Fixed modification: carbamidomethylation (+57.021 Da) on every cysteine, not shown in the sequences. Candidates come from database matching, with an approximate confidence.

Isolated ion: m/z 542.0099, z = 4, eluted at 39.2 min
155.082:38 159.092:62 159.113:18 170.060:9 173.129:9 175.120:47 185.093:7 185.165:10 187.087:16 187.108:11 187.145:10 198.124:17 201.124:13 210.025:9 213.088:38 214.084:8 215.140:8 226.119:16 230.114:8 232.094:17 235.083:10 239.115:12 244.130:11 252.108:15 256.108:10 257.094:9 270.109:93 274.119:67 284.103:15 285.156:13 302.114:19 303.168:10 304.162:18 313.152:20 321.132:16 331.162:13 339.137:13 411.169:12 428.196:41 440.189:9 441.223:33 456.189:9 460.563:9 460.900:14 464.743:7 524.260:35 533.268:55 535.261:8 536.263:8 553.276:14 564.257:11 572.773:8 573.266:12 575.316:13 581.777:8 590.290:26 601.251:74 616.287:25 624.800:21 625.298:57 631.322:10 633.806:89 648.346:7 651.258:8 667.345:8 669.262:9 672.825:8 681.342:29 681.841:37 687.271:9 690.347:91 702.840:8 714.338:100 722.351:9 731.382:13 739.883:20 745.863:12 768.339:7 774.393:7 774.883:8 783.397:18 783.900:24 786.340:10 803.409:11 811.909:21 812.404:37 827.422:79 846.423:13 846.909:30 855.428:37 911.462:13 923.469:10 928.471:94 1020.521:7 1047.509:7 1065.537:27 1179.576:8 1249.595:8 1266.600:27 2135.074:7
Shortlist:
1) GPDWSGSVISNHTILCHER: 99%
Modifications: only the fixed ones
Theoretical neutral mass: 2164.0120 Da
Matched intensity: 81%
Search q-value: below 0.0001
From protein: asparagine synthase (glutamine-hydrolyzing) (FUG_LOCUS179089, A0A2H3H555)
Species: Gibberella zeae
Observed mass: 2164.010 Da
Order not fixed by the main ion series: G1-P2
Marked peaks: 175.12 is y1, 304.16 is y2, 441.22 is y3, 601.25 is y4, 714.34 is y5, 827.42 is y6, 928.47 is y7, 464.74 is y7^2, 1065.54 is y8, 533.27 is y8^2, 1179.58 is y9, 590.29 is y9^2, 1266.60 is y10, 633.81 is y10^2, 690.35 is y11^2, 460.56 is y11^3, 739.88 is y12^2, 783.40 is y13^2, 811.91 is y14^2, 855.43 is y15^2, 155.08 is b2, 270.11 is b3, 456.19 is b4, 687.27 is b7, 786.34 is b8, 1047.51 is y8-18, 524.26 is y8-18^2, 581.78 is y9-17^2, 624.80 is y10-18^2, 625.30 is y10-17^2, 681.34 is y11-18^2, 681.84 is y11-17^2, 774.88 is y13-17^2, 846.42 is y15-18^2, 846.91 is y15-17^2, 669.26 is b7-18, 768.34 is b8-18, 428.20 is a4, 722.35 is p^3, 159.11 is internal SV-28, 173.13 is internal IS-28, 185.09 is internal PD-28, 187.11 is internal SV, 187.15 is internal TI-28, 201.12 is internal IS, 213.09 is internal PD, 214.08 is internal SGS-18, 215.14 is internal TI, 226.12 is internal GSV-18, 232.09 is internal SGS, 239.12 is internal HT, 244.13 is internal GSV, 252.11 is internal NH, 256.11 is internal WS-18, 274.12 is internal WS, 302.11 is internal DW, 331.16 is internal SGSV, 440.19 is internal SNHT, 159.09 is Imm-W, 460.90 is y11^3 isotope, 783.90 is y13^2 isotope, 812.40 is y14^2 isotope

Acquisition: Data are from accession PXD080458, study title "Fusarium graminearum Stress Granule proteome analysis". Derived from Fusarium graminearum. Conditions of this sample: extract: stress granule-enriched fraction. The protease used was trypsin. Source instrument: Q Exactive.